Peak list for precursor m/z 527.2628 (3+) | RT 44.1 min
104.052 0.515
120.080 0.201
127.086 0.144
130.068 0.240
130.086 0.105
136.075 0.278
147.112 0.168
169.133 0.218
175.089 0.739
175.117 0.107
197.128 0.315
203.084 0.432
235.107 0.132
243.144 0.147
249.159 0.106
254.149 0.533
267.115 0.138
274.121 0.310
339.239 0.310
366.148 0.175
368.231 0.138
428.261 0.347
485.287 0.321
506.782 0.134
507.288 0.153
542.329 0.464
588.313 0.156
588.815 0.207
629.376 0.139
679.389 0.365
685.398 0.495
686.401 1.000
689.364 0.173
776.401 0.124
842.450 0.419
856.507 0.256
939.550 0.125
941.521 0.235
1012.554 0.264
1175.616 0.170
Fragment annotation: y1 147.112; y6 542.329; y7 679.389; y8 842.450; y9 941.521; y10 1012.554; y10(2+) 506.782; y11 1175.616; y11(2+) 588.313; b2 203.084; b3 274.121; y1-17 130.086; a2 175.089; internal YA 235.107; internal AMY 366.148; immonium M 104.052; immonium Y 136.075; y10(2+) M+1 507.288; y11(2+) M+1 588.815
ID: MAAMYAVYHGPAGLK
Assignment confidence: near certain
Calculated mass: 1578.7687 Da
Error: -1.3 ppm
Explained intensity: 49%
Bonds covered: 9 of 14
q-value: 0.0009
Termini: one end was not made by the enzyme
Stretches of unproven order: M1-A2, G10-L14

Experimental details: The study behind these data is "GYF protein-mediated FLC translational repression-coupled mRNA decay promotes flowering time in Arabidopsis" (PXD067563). The biological material was derived from Arabidopsis thaliana. Conditions of this sample: material: seedlings; time: 1 week old; genotype: gyf-1 complemented with pGYF1-GYF1-GFP; treatment: GFP-Trap pull-down; extract: GFP-Trap immunoprecipitate, on-bead digest. Digestion: trypsin. Recorded with HCD fragmentation (instrument: Orbitrap Eclipse).